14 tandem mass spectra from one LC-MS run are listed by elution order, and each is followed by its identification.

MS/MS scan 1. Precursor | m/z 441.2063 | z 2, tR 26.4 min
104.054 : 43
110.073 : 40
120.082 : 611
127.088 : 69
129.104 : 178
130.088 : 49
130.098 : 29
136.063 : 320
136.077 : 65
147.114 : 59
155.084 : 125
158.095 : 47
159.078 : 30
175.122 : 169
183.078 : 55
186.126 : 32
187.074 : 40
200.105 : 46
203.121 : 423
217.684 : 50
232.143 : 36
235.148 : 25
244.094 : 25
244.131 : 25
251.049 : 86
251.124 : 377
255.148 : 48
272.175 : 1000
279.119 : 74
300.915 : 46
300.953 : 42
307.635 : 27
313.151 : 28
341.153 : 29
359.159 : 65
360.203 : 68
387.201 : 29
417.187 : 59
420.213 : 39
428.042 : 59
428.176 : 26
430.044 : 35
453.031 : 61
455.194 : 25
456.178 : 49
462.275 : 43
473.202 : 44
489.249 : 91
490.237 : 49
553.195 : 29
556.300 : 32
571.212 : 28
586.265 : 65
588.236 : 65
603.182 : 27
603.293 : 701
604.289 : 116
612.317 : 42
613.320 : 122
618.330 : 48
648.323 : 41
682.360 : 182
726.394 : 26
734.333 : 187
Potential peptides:
- FMNEQGR, probability 0.99
PTMs: none | Monoisotopic mass: 880.3861 Da | Precursor mass error: +13.5 ppm | Explained intensity: 37% | Order taken from the database: none
Peak assignments:
175.122: y1
232.143: y2
360.203: y3
489.249: y4
603.293: y5
734.333: y6
279.119: b2
158.095: y1-NH3
586.265: y5-NH3
359.159: y6-NH3++
251.124: a2
104.054: immonium M
120.082: immonium F

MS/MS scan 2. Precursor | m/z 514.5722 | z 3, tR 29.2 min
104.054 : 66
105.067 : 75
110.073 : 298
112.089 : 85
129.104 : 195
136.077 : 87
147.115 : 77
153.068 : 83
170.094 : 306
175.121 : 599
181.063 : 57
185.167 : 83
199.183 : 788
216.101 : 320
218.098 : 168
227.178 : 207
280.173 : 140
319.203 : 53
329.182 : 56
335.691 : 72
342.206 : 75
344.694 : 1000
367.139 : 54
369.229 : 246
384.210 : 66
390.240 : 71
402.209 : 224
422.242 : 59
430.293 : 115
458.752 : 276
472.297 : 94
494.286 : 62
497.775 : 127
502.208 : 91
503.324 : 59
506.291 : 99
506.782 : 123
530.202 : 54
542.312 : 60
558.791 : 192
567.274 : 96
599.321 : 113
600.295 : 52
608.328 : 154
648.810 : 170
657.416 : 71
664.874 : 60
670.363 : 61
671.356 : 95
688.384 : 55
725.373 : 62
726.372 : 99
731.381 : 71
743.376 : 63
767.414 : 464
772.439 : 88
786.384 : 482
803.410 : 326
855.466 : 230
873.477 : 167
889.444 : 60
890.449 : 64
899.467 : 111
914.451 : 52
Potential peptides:
- NMYDNHPATEPPR, probability 0.99
PTMs: none | Monoisotopic mass: 1540.6729 Da | Precursor mass error: +14.2 ppm | Explained intensity: 26% | Order taken from the database: N1-M2, D4-H6, T9-E10
Peak assignments:
175.121: y1
369.229: y3
599.321: y5
670.363: y6
767.414: y7
384.210: y7++
567.274: y10++
648.810: y11++
218.098: a2
367.139: int DNH
530.202: int YDNH
104.054: immonium M
110.073: immonium H
112.089: immonium R-NH3
136.077: immonium Y

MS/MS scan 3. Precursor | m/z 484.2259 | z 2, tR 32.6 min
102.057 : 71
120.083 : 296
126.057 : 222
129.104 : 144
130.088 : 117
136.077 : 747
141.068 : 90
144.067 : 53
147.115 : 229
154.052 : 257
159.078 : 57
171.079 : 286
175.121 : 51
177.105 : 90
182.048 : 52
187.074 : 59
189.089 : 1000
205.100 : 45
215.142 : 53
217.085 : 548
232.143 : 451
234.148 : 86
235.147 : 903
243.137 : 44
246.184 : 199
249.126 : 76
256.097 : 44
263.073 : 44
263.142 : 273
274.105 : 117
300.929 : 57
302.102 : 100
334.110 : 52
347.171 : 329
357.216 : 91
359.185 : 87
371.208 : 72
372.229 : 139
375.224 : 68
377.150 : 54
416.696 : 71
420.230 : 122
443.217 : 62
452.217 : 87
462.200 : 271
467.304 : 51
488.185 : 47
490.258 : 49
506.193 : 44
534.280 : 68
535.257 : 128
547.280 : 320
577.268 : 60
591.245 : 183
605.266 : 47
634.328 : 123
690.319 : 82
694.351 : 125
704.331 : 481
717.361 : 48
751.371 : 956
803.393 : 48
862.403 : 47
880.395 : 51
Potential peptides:
- SEGFGDEVK, probability 0.90
PTMs: none | Monoisotopic mass: 966.4294 Da | Precursor mass error: +8.1 ppm | Explained intensity: 40% | Order taken from the database: S1-E2
Peak assignments:
147.115: y1
246.184: y2
375.224: y3
490.258: y4
547.280: y5
694.351: y6
751.371: y7
217.085: b2
274.105: b3
129.104: y1-H2O
130.088: y1-NH3
357.216: y3-H2O
862.403: y8-H2O
256.097: b3-H2O
189.089: a2
302.102: int GDE
377.150: int GFGD
102.057: immonium E
120.083: immonium F
Further peaks fit a co-eluting peptide: ADM(+15.99)VDWSK (2+, m/z 484.22): b2 187.074, y2 234.148, b3 334.110, y3 420.230, y4 535.257, y5 634.328

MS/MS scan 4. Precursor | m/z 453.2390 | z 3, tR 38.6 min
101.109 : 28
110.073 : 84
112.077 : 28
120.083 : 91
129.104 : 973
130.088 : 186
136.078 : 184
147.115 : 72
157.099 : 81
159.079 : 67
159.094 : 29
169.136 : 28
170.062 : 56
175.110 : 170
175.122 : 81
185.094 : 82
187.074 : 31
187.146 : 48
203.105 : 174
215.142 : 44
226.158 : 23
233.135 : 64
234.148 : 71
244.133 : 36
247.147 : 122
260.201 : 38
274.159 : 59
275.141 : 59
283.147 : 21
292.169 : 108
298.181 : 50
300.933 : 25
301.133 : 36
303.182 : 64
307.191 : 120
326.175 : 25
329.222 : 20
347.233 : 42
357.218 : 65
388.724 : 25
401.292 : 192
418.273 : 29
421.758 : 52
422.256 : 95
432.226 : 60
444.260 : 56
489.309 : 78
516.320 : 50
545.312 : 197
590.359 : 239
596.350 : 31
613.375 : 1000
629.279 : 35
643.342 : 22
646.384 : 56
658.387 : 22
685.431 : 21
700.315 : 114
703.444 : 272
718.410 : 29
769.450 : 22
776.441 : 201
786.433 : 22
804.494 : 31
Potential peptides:
- YHVDNAILEQR, probability 0.90
PTMs: none | Monoisotopic mass: 1356.6786 Da | Precursor mass error: +12.2 ppm | Explained intensity: 13% | Order taken from the database: Y1-H2, V3-N5
Peak assignments:
175.122: y1
303.182: y2
432.226: y3
545.312: y4
301.133: b2
629.279: b5
700.315: b6
110.073: immonium H
136.078: immonium Y
Further peaks fit a co-eluting peptide: TTLTAAISK (2+, m/z 453.27): y1 147.115, b2 203.105, y2 234.148, y3 347.233, y4 418.273, y5 489.309, y6 590.359, y7 703.444, y8 804.494

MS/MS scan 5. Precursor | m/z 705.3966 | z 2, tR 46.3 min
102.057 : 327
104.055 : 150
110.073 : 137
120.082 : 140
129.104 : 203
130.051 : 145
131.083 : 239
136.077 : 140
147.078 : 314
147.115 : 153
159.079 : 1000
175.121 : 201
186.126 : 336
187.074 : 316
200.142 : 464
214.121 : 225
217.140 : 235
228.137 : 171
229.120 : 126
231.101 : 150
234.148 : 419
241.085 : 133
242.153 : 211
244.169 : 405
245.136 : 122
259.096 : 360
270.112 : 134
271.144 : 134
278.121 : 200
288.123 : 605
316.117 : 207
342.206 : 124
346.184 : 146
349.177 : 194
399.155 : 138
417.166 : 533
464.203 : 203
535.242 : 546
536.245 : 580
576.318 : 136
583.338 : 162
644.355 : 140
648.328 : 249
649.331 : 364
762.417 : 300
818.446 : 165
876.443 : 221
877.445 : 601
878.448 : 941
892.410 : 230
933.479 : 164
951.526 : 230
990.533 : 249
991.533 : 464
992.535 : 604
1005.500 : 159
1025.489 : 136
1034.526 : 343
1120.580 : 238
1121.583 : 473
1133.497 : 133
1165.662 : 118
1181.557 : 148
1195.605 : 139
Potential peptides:
- MITIGHINLQNR, probability 0.90
PTMs: none | Monoisotopic mass: 1408.7609 Da | Precursor mass error: +12.6 ppm | Explained intensity: 9% | Order taken from the database: M1-I2, G5-I7, N8-N11
Peak assignments:
175.121: y1
644.355: y5
951.526: y8
1165.662: y10
583.338: y10++
245.136: b2
346.184: b3
217.140: a2
104.055: immonium M
110.073: immonium H

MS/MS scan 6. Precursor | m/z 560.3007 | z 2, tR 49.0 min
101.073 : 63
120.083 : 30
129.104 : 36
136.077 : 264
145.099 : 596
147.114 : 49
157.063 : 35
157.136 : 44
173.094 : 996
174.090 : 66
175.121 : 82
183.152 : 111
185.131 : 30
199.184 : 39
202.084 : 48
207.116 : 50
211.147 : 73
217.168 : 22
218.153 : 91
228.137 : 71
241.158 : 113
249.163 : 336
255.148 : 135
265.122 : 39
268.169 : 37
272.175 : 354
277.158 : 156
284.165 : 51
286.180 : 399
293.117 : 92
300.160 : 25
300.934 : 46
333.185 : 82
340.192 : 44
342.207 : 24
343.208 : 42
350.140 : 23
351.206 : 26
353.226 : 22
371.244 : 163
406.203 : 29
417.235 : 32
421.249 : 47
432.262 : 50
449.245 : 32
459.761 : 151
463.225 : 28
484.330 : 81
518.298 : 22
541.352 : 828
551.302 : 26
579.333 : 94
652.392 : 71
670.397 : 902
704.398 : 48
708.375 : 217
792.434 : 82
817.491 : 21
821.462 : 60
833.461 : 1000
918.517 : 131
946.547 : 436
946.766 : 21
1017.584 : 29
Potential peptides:
- NSPIEFVTGR, probability 0.90
PTMs: none | Monoisotopic mass: 1118.5720 Da | Precursor mass error: +13.2 ppm | Explained intensity: 10% | Order taken from the database: N1-S2, V7-G9
Peak assignments:
175.121: y1
432.262: y4
579.333: y5
708.375: y6
821.462: y7
918.517: y8
459.761: y8++
202.084: b2
174.090: a2
120.083: immonium F

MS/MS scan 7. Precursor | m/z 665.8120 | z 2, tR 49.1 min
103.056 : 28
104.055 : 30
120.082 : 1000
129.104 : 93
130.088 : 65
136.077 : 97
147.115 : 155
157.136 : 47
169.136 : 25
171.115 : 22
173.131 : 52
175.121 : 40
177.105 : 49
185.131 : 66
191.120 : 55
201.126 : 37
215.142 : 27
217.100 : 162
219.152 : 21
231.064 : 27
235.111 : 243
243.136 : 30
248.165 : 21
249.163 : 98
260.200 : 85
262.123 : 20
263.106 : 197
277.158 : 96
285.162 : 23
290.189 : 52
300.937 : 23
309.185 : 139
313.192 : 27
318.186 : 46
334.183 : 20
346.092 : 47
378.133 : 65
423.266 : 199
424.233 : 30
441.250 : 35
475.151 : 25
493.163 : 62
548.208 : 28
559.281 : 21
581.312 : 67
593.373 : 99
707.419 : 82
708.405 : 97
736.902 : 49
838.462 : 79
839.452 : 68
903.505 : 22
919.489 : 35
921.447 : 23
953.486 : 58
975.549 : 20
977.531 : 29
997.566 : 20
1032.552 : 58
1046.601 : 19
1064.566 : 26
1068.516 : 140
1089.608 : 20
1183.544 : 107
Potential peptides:
- FDDDMNGIYLK, probability 0.99
PTMs: none | Monoisotopic mass: 1329.5911 Da | Precursor mass error: +13.8 ppm | Explained intensity: 66% | Order taken from the database: G7-I8
Peak assignments:
147.115: y1
260.200: y2
423.266: y3
593.373: y5
707.419: y6
838.462: y7
953.486: y8
1068.516: y9
1183.544: y10
263.106: b2
378.133: b3
493.163: b4
129.104: y1-H2O
130.088: y1-NH3
475.151: b4-H2O
235.111: a2
171.115: int GI
231.064: int DD
249.163: int IY-CO
277.158: int IY
285.162: int NGI
346.092: int DDD
104.055: immonium M
120.082: immonium F
136.077: immonium Y

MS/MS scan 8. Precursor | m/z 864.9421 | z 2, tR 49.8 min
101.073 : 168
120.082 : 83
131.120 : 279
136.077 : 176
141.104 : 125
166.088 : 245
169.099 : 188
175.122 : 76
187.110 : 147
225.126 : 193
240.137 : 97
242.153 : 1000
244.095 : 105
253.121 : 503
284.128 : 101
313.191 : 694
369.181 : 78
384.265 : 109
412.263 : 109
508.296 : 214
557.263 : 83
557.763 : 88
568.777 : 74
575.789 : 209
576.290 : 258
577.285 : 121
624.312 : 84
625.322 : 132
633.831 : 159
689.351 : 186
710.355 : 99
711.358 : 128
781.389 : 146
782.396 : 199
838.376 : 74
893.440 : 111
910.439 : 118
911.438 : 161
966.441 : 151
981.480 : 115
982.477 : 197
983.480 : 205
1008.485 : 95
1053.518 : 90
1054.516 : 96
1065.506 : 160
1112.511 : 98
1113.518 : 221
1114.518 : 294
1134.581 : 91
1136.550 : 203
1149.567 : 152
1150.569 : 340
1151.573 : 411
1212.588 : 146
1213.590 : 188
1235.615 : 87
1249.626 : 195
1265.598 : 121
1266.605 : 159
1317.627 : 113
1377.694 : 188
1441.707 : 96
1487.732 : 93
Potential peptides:
- LQAVGELHTNADQVSF, probability 0.99
PTMs: none | Monoisotopic mass: 1727.8479 Da | Precursor mass error: +12.6 ppm | Explained intensity: 41% | Order taken from the database: L1-Q2, G5-D12
Peak assignments:
166.088: y1
253.121: y2
1317.627: y12
1487.732: y14
242.153: b2
313.191: b3
412.263: b4
1249.626: b12
625.322: b12++
1377.694: b13
689.351: b13++
782.396: b15++
557.763: y10-NH3++
225.126: b2-NH3
384.265: a4
169.099: int VS-H2O
187.110: int VS
244.095: int DQ
101.073: immonium Q
120.082: immonium F

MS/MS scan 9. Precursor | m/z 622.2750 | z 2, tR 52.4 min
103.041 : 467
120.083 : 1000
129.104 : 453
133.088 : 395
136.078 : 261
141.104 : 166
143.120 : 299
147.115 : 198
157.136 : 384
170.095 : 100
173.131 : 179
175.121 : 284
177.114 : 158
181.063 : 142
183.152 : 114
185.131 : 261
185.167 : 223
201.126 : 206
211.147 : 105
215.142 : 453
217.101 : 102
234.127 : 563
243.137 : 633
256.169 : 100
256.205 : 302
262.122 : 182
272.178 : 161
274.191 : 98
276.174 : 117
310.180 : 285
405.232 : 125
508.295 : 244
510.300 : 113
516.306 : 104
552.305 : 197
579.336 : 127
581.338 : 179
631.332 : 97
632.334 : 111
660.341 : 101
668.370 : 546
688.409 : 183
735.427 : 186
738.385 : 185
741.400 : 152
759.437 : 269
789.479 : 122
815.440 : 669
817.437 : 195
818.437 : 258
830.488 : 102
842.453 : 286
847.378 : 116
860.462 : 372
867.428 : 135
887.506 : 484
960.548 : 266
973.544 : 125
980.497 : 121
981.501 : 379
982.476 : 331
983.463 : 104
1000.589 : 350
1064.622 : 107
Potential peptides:
- NM(+15.99)DEWFMVR, probability 0.90
PTMs: oxidation on M2 | Monoisotopic mass: 1242.5162 Da | Precursor mass error: +15.5 ppm | Explained intensity: 13% | Order taken from the database: N1-D3
Peak assignments:
175.121: y1
274.191: y2
405.232: y3
552.305: y4
738.385: y5
867.428: y6
120.083: immonium F
Further peaks fit a co-eluting peptide: IEIGAASLELAR (2+, m/z 621.87): b2 243.137, y6 688.409, y8 830.488, y9 887.506, y10 1000.589

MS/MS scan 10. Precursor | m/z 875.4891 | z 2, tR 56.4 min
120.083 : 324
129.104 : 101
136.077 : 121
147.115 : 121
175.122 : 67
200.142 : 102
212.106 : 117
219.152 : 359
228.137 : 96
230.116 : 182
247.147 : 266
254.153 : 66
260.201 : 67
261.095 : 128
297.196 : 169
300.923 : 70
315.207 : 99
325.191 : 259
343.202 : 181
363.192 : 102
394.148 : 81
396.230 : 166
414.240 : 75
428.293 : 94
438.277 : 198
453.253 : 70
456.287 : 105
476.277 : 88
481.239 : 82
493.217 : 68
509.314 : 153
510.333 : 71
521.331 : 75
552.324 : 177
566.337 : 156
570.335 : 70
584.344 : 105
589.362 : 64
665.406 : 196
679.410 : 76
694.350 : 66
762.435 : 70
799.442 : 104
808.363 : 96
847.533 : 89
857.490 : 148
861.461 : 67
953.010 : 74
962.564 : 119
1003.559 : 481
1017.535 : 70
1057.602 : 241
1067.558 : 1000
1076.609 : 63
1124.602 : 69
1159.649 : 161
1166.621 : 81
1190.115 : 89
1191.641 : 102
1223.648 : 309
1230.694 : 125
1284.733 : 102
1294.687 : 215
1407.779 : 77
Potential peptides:
- AGTILAGVPIYAM(+15.99)TDLK, probability 0.99
PTMs: oxidation on M13 | Monoisotopic mass: 1748.9383 Da | Precursor mass error: +14.5 ppm | Explained intensity: 55% | Order taken from the database: A1-T3, P9-Y11, A12-M13, T14-D15
Peak assignments:
147.115: y1
260.201: y2
476.277: y4
694.350: y6
1067.558: y9
1166.621: y10
1223.648: y11
1294.687: y12
1407.779: y13
230.116: b3
343.202: b4
456.287: b5
584.344: b7
129.104: y1-H2O
1003.559: y9-CH4SO
1159.649: y11-CH4SO
1230.694: y12-CH4SO
212.106: b3-H2O
325.191: b4-H2O
438.277: b5-H2O
509.314: b6-H2O
566.337: b7-H2O
665.406: b8-H2O
315.207: a4
428.293: a5
228.137: int AGV
254.153: int GVP
136.077: immonium Y

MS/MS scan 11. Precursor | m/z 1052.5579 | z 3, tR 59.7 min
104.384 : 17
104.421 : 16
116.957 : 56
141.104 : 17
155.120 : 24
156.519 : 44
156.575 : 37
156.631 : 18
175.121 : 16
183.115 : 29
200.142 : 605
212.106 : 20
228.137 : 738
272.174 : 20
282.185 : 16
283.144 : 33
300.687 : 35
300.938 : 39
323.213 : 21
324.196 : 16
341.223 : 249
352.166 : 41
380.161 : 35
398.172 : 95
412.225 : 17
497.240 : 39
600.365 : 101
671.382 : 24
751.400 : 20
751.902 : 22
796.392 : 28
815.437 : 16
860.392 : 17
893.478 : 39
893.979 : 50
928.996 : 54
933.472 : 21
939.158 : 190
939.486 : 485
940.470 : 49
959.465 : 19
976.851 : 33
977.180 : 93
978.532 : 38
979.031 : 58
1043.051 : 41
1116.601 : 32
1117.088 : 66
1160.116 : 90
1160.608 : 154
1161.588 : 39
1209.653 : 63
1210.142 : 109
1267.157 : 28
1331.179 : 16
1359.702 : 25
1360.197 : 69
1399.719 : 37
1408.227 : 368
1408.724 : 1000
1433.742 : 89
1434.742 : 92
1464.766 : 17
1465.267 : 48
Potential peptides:
- NIIPGGADVSFEVAGVQPTFEQAIDATRPR, probability 0.90
PTMs: none | Monoisotopic mass: 3154.6047 Da | Precursor mass error: +14.9 ppm | Explained intensity: 74% | Order taken from the database: N1-I2, G6-A7, S10-F11, G15-V16, P18-D25, A26-R28
Peak assignments:
175.121: y1
272.174: y2
600.365: y5
300.687: y5++
751.400: y13++
815.437: y14++
893.478: y16++
928.996: y17++
978.532: y18++
1043.051: y19++
1160.116: y21++
1209.653: y22++
1267.157: y23++
1331.179: y25++
1359.702: y26++
1408.227: y27++
1464.766: y28++
976.851: y28+++
228.137: b2
341.223: b3
1399.719: y27-NH3++
323.213: b3-H2O
324.196: b3-NH3
1433.742: b28-H2O++
200.142: a2
212.106: int PGG
283.144: int PGGA
398.172: int PGGAD
497.240: int PGGADV
751.902: y13++ iso1
893.979: y16++ iso1
977.180: y28+++ iso1
979.031: y18++ iso1
1160.608: y21++ iso1
1360.197: y26++ iso1
1408.724: y27++ iso1
1465.267: y28++ iso1

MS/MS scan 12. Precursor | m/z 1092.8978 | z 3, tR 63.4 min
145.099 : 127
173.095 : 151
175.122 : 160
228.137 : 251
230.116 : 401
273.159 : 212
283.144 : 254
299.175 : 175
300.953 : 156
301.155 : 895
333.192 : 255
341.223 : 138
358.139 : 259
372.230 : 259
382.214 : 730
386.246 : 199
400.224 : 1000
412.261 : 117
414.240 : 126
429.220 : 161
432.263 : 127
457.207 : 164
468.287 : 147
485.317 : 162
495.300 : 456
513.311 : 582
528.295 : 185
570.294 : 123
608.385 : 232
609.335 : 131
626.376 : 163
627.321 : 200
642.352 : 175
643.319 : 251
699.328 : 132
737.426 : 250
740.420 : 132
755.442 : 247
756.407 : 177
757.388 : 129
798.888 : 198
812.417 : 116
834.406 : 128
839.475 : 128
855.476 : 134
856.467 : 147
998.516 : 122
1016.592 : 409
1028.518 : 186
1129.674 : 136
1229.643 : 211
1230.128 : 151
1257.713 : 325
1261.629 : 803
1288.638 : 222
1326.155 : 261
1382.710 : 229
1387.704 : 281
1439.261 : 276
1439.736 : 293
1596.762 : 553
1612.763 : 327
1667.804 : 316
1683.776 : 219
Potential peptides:
- TAGAVILEPIM(+15.99)AVDIVAPEDNLGDVMGHVSAR, probability 0.90
PTMs: oxidation on M11 | Monoisotopic mass: 3275.6530 Da | Precursor mass error: +5.7 ppm | Explained intensity: 67% | Order taken from the database: T1-A2, P9-V16, P18-L22, G23-V25, M26-H28, S30-A31
Peak assignments:
175.122: y1
333.192: y3
432.263: y4
757.388: y7
1028.518: y10
1596.762: y15
798.888: y15++
1667.804: y16
834.406: y16++
1261.629: y24++
1326.155: y25++
1382.710: y26++
1439.261: y27++
173.095: b2
230.116: b3
301.155: b4
400.224: b5
513.311: b6
755.442: b8
1229.643: y24-CH4SO++
283.144: b4-H2O
382.214: b5-H2O
495.300: b6-H2O
608.385: b7-H2O
737.426: b8-H2O
145.099: a2
273.159: a4
372.230: a5
485.317: a6
228.137: int NL
299.175: int AGAV
341.223: int GAVI
429.220: int PIM(+15.99)A
528.295: int PIM(+15.99)AV
643.319: int PIM(+15.99)AVD

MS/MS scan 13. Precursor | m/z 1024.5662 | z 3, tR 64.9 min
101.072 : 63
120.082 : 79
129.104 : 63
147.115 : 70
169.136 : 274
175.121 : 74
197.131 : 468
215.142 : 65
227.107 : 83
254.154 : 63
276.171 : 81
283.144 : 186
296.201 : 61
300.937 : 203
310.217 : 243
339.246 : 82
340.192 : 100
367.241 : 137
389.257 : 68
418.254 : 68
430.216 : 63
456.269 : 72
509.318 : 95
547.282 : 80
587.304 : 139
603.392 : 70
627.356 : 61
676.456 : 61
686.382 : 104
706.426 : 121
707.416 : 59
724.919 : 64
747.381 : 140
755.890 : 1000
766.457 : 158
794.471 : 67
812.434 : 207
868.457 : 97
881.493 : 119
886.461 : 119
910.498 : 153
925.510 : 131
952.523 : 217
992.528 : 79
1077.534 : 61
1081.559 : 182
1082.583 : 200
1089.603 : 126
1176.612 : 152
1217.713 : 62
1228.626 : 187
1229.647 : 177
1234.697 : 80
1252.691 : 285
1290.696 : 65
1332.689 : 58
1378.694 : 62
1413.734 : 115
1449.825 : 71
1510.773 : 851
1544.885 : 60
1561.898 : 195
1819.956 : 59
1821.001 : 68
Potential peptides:
- EKTSTPELPVGLPVLPGQFEADYTLLTR, probability 0.99
PTMs: none | Monoisotopic mass: 3070.6227 Da | Precursor mass error: +17.6 ppm | Explained intensity: 73% | Order taken from the database: E1-T5, P6-L8, P9-V10, G11-L12, P13-V14, G17-Q18, T24-L25
Peak assignments:
175.121: y1
276.171: y2
389.257: y3
603.392: y5
766.457: y6
881.493: y7
952.523: y8
1081.559: y9
1228.626: y10
1413.734: y12
1510.773: y13
755.890: y13++
812.434: y14++
1819.956: y16
910.498: y16++
547.282: b5
886.461: b8
1082.583: b10
1252.691: b12
724.919: b14++
1561.898: b15
747.381: y13-NH3++
868.457: b8-H2O
1234.697: b12-H2O
1544.885: b15-NH3
169.136: int PV-CO
197.131: int PV
215.142: int TL
227.107: int PE
254.154: int PVG
283.144: int PGQ
310.217: int LPV
340.192: int PEL
367.241: int LPVG
430.216: int PGQF
101.072: immonium Q
120.082: immonium F

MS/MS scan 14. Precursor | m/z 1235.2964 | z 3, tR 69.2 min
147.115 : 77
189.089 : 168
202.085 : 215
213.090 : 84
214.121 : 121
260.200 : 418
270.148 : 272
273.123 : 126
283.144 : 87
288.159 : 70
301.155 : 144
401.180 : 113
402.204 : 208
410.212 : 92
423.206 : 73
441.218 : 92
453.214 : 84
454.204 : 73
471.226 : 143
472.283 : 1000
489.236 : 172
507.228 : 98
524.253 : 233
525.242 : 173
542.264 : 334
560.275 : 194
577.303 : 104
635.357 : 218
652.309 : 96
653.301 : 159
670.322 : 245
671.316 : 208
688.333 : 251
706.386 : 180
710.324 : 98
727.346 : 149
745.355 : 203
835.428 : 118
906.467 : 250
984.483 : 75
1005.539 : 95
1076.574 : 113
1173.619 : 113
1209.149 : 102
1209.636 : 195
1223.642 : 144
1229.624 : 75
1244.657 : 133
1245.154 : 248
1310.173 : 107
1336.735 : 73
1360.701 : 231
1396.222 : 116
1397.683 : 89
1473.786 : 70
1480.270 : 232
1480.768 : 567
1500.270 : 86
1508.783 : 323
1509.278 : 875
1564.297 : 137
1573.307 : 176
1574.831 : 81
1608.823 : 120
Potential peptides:
- TSVNSAQGPAATMAASDQLSGALTHLFAVAEAYPDLK, probability 0.99
PTMs: none | Monoisotopic mass: 3702.8199 Da | Precursor mass error: +12.8 ppm | Explained intensity: 81% | Order taken from the database: T1-S2, P9-A10, S16-L23, A32-Y33, P34-D35
Peak assignments:
147.115: y1
260.200: y2
472.283: y4
706.386: y6
835.428: y7
906.467: y8
1005.539: y9
1076.574: y10
1223.642: y11
1336.735: y12
1473.786: y13
1574.831: y14
1173.619: y22++
1209.149: y23++
1244.657: y24++
1310.173: y25++
1360.701: y26++
1396.222: y27++
1480.270: y29++
1508.783: y30++
189.089: b2
288.159: b3
402.204: b4
489.236: b5
560.275: b6
688.333: b7
745.355: b8
984.483: b11
1500.270: y30-NH3++
1564.297: y31-NH3++
270.148: b3-H2O
471.226: b5-H2O
542.264: b6-H2O
670.322: b7-H2O
671.316: b7-NH3
727.346: b8-H2O
1229.624: parent-NH3+++
202.085: int NS
213.090: int PD
214.121: int VN
273.123: int NSA
283.144: int QGP
301.155: int SVN
401.180: int NSAQ
1245.154: y24++ iso1
1480.768: y29++ iso1
1509.278: y30++ iso1

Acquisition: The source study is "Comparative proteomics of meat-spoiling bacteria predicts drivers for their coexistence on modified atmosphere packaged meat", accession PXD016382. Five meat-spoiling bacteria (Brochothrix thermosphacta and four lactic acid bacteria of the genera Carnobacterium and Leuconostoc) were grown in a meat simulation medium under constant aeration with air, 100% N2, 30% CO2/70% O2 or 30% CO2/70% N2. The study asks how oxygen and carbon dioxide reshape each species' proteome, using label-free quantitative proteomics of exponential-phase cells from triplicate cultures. Experimental condition: material: bacterial cells; medium: meat simulation medium; time: exponential growth phase. Proteolytic enzyme: trypsin. Fragmentation was carried out by HCD, with Q Exactive HF-X as the instrument.